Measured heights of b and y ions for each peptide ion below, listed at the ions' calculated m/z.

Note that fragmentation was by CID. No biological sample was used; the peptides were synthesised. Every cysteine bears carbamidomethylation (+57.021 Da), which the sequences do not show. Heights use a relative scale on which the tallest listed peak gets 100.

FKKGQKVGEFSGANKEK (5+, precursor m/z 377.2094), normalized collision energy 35
147.1128 : 19 (y1)
202.6364 : 6 (b3^2+)
216.1221 : 2 (y6^3+)
231.1472 : 7 (b4^2+)
239.8184 : 11 (b6^3+)
245.1328 : 9 (y7^3+)
259.6503 : 22 (y4^2+)
272.8412 : 2 (b7^3+)
276.1554 : 22 (y2)
291.8484 : 7 (b8^3+)
294.1556 : 15 (y8^3+)
295.1765 : 13 (b5^2+)
323.6796 : 54 (y6^2+)
334.8625 : 20 (b9^3+)
337.1698 : 4 (y9^3+)
356.1770 : 7 (y10^3+)
359.2239 : 22 (b6^2+)
367.1956 : 100 (y7^2+)
383.8853 : 26 (b10^3+)
389.1998 : 9 (y11^3+)
404.2656 : 83 (b3)
408.7581 : 7 (b7^2+)
412.8960 : 48 (b11^3+)
431.9032 : 76 (b12^3+)
437.2689 : 17 (b8^2+)
440.7298 : 56 (y8^2+)
455.5822 : 17 (b13^3+)
461.2871 : 17 (b4)
474.5843 : 4 (y13^3+)
493.5914 : 33 (y14^3+)
501.7902 : 67 (b9^2+)
505.2511 : 7 (y9^2+)
518.2933 : 41 (y4)
533.7618 : 17 (y10^2+)
536.2949 : 13 (b15^3+)
575.3244 : 35 (b10^2+)
579.3090 : 4 (b16^3+)
583.2960 : 6 (y11^2+)
589.3456 : 11 (b5)
618.8404 : 11 (b11^2+)
646.3519 : 13 (y6)
647.3435 : 57 (y12^2+)
682.8697 : 20 (b13^2+)
717.4406 : 2 (b6)
733.3839 : 4 (y7)
739.8912 : 4 (b14^2+)

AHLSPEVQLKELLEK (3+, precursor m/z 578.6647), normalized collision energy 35
209.1033 : 16 (b2)
322.1874 : 10 (b3)
409.2194 : 3 (b4)
502.3235 : 2 (y4)
550.3397 : 18 (y9^2+)
616.8353 : 2 (b11^2+)
631.3661 : 3 (y5)
635.3148 : 7 (b6)
663.3874 : 25 (y11^2+)
673.3774 : 1 (b12^2+)
706.9034 : 50 (y12^2+)
729.9194 : 2 (b13^2+)
734.3832 : 2 (b7)
759.4611 : 4 (y6)
763.4454 : 100 (y13^2+)
794.4407 : 4 (b14^2+)
862.4418 : 2 (b8)
872.5452 : 3 (y7)
975.5258 : 2 (b9)
1000.6037 : 1 (y8)

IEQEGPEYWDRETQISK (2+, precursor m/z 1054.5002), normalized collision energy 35
347.2289 : 8 (y3)
371.1925 : 3 (b3)
475.2875 : 2 (y4)
488.7565 : 2 (y8^2+)
500.2351 : 3 (b4)
557.2566 : 3 (b5)
576.3351 : 13 (y5)
581.7962 : 2 (y9^2+)
654.3093 : 2 (b6)
663.3279 : 3 (y10^2+)
702.3149 : 1 (b11^2+)
705.3777 : 7 (y6)
766.8362 : 7 (b12^2+)
776.3755 : 16 (y12^2+)
783.3519 : 16 (b7)
804.8863 : 100 (y13^2+)
817.3601 : 19 (b13^2+)
861.4789 : 87 (y7)
869.4076 : 16 (y14^2+)
881.3893 : 24 (b14^2+)
933.4368 : 51 (y15^2+)
937.9314 : 20 (b15^2+)
946.4153 : 26 (b8)
976.5058 : 35 (y8)
981.4474 : 29 (b16^2+)
997.9581 : 22 (y16^2+)
1132.4945 : 10 (b9)
1162.5851 : 29 (y9)
1247.5215 : 22 (b10)
1325.6484 : 41 (y10)
1403.6227 : 7 (b11)
1532.6652 : 23 (b12)
1551.7438 : 23 (y12)
1608.7653 : 31 (y13)
1633.7129 : 17 (b13)
1737.8079 : 5 (y14)
1761.7715 : 24 (b14)
1874.8556 : 37 (b15)
1961.8876 : 7 (b16)

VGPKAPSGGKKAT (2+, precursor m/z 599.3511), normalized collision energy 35
319.1976 : 7 (y3)
382.2449 : 7 (b4)
440.2560 : 3 (b10^2+)
453.2820 : 15 (b5)
504.3140 : 57 (y5)
521.3062 : 17 (y11^2+)
539.8220 : 100 (b12^2+)
550.3348 : 12 (b6)
561.3355 : 1 (y6)
637.3668 : 1 (b7)
694.3882 : 2 (b8)
745.4203 : 30 (y8)
751.4097 : 7 (b9)
816.4574 : 12 (y9)
879.5047 : 25 (b10)

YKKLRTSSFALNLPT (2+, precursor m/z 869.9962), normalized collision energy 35
648.3771 : 2 (b11^2+)
689.4457 : 1 (b5)
705.3986 : 9 (b12^2+)
724.4170 : 2 (y13^2+)
761.9407 : 100 (b13^2+)
810.4670 : 9 (b14^2+)
1111.6259 : 3 (b9)
1182.6630 : 3 (b10)
1295.7471 : 4 (b11)
1409.7899 : 3 (b12)
1522.8740 : 9 (b13)

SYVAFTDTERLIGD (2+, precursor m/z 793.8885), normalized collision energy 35
251.1026 : 3 (b2)
304.1503 : 6 (y3)
350.1711 : 4 (b3)
417.2344 : 3 (y4)
421.2082 : 5 (b4)
459.7300 : 3 (y8^2+)
510.2538 : 3 (y9^2+)
568.2766 : 11 (b5)
573.3355 : 10 (y5)
583.7880 : 5 (y10^2+)
585.7749 : 49 (b10^2+)
619.3066 : 9 (y11^2+)
642.3170 : 81 (b11^2+)
668.8408 : 9 (y12^2+)
669.3243 : 11 (b6)
698.8590 : 94 (b12^2+)
702.3781 : 12 (y6)
727.3698 : 37 (b13^2+)
750.3724 : 71 (y13^2+)
784.3512 : 100 (b7)
803.4258 : 9 (y7)
885.3989 : 4 (b8)
918.4527 : 8 (y8)
1014.4415 : 7 (b9)
1019.5004 : 14 (y9)
1166.5688 : 10 (y10)
1170.5426 : 18 (b10)
1237.6060 : 9 (y11)
1283.6266 : 68 (b11)
1336.6743 : 3 (y12)
1396.7107 : 4 (b12)

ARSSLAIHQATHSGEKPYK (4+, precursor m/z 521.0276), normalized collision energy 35
279.4961 : 8 (b8^3+)
404.7136 : 32 (y7^2+)
407.2289 : 8 (y3)
415.8789 : 32 (y11^3+)
418.7405 : 48 (b8^2+)
425.2302 : 32 (b12^3+)
454.2408 : 32 (b13^3+)
461.5652 : 40 (y12^3+)
473.2431 : 12 (y8^2+)
482.7698 : 32 (b9^2+)
499.2599 : 24 (y13^3+)
515.2936 : 8 (b5)
535.3239 : 4 (y4)
559.2855 : 16 (y10^2+)
568.8122 : 24 (b11^2+)
586.3307 : 36 (b6)
591.3115 : 4 (b17^3+)
618.6550 : 4 (y17^3+)
623.3148 : 32 (y11^2+)
637.3416 : 24 (b12^2+)
645.6659 : 100 (b18^3+)
664.3665 : 4 (y5)
691.8442 : 40 (y12^2+)
699.4148 : 60 (b7)
721.3879 : 12 (y6)
748.3862 : 4 (y13^2+)
773.8896 : 8 (b15^2+)
808.4199 : 20 (y7)
836.4737 : 4 (b8)
837.9371 : 8 (b16^2+)

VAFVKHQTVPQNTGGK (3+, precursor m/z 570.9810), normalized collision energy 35
171.1128 : 3 (b2)
273.1759 : 3 (b5^2+)
318.1812 : 4 (b3)
351.1825 : 23 (y7^2+)
362.2034 : 1 (y4)
400.7167 : 2 (y8^2+)
405.7347 : 2 (b7^2+)
417.2496 : 2 (b4)
456.2585 : 13 (b8^2+)
476.2463 : 16 (y5)
505.7927 : 67 (b9^2+)
545.3446 : 2 (b5)
554.3191 : 2 (b10^2+)
583.7993 : 4 (y11^2+)
604.3049 : 2 (y6)
647.8467 : 5 (y12^2+)
675.3699 : 2 (b12^2+)
682.4035 : 1 (b6)
697.3810 : 13 (y13^2+)
701.3577 : 100 (y7)
770.9152 : 35 (y14^2+)
782.9152 : 2 (b15^2+)
800.4261 : 6 (y8)
806.4337 : 7 (y15^2+)
901.4738 : 3 (y9)
911.5098 : 3 (b8)
1010.5782 : 7 (b9)

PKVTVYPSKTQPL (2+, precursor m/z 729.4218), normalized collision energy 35
226.1550 : 6 (b2)
229.1547 : 23 (y2)
325.2234 : 12 (b3)
344.7050 : 1 (b6^2+)
357.2133 : 4 (y3)
385.7240 : 2 (y7^2+)
426.2711 : 12 (b4)
458.2609 : 3 (y4)
467.2556 : 1 (y8^2+)
500.7949 : 14 (b9^2+)
525.3395 : 54 (b5)
551.3188 : 2 (b10^2+)
567.3137 : 3 (y10^2+)
586.3559 : 3 (y5)
615.3481 : 47 (b11^2+)
616.8479 : 2 (y11^2+)
663.8745 : 26 (b12^2+)
673.3879 : 13 (y6)
680.8954 : 8 (y12^2+)
688.4028 : 73 (b6)
770.4407 : 90 (y7)
785.4556 : 4 (b7)
872.4876 : 3 (b8)
933.5040 : 100 (y8)
1000.5826 : 8 (b9)
1032.5724 : 15 (y9)
1101.6302 : 4 (b10)
1133.6201 : 31 (y10)
1229.6888 : 89 (b11)
1232.6885 : 22 (y11)

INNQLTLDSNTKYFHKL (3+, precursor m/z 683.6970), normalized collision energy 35
228.1343 : 5 (b2)
260.1969 : 2 (y2)
342.1772 : 2 (b3)
397.2558 : 2 (y3)
470.2358 : 6 (b4)
525.7902 : 1 (y8^2+)
544.3242 : 3 (y4)
569.3062 : 16 (y9^2+)
583.3198 : 5 (b5)
626.8196 : 19 (y10^2+)
671.8517 : 20 (b12^2+)
707.3875 : 3 (y5)
733.8856 : 30 (y12^2+)
790.4276 : 54 (y13^2+)
835.4825 : 1 (y6)
854.4568 : 12 (y14^2+)
895.4470 : 5 (b15^2+)
911.4783 : 100 (y15^2+)
912.4785 : 17 (b8)
936.5302 : 1 (y7)
968.4998 : 36 (y16^2+)
1137.6051 : 2 (y9)

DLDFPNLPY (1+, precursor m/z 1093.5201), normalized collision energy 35
491.2137 : 2 (b4)
603.3137 : 27 (y5)
702.3093 : 3 (b6)
750.3821 : 7 (y6)
815.3934 : 100 (b7)
912.4462 : 2 (b8)

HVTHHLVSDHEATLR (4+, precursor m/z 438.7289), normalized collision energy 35
175.1190 : 5 (y1)
195.1290 : 6 (y3^2+)
237.1346 : 6 (b2)
238.1242 : 1 (b4^2+)
288.2030 : 3 (y2)
306.6537 : 13 (b5^2+)
338.1823 : 6 (b3)
363.6983 : 33 (y6^2+)
380.8718 : 3 (y10^3+)
388.5284 : 21 (b10^3+)
389.2507 : 18 (y3)
412.7299 : 5 (b7^2+)
421.2118 : 9 (y7^2+)
426.5581 : 36 (y11^3+)
431.5425 : 5 (b11^3+)
455.2216 : 9 (b12^3+)
456.2459 : 8 (b8^2+)
460.2878 : 33 (y4)
464.7278 : 19 (y8^2+)
472.2444 : 22 (y12^3+)
475.2412 : 15 (b4)
488.9041 : 2 (b13^3+)
505.9269 : 100 (y13^3+)
513.7594 : 56 (b9^2+)
526.5988 : 1 (b14^3+)
538.9498 : 2 (y14^3+)
570.8040 : 35 (y10^2+)
582.2889 : 16 (b10^2+)
589.3304 : 17 (y5)
612.3001 : 7 (b5)
639.3335 : 11 (y11^2+)
726.3893 : 1 (y6)
928.4483 : 2 (y8)
1026.5116 : 2 (b9)
1027.5167 : 1 (y9)

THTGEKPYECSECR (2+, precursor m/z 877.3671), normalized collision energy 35
335.1496 : 8 (y2)
340.1616 : 6 (b3)
464.1922 : 2 (y3)
526.2256 : 14 (b5)
551.2242 : 3 (y4)
614.7579 : 2 (y9^2+)
654.3206 : 17 (b6)
707.7899 : 2 (y11^2+)
711.2549 : 12 (y5)
758.3138 : 33 (y12^2+)
826.8432 : 8 (y13^2+)
840.2975 : 6 (y6)
914.4366 : 2 (b8)
1003.3608 : 4 (y7)
1043.4792 : 6 (b9)
1100.4136 : 100 (y8)
1203.5099 : 1 (b10)
1228.5085 : 22 (y9)
1357.5511 : 3 (y10)
1414.5726 : 19 (y11)
1419.5845 : 6 (b12)
1515.6202 : 12 (y12)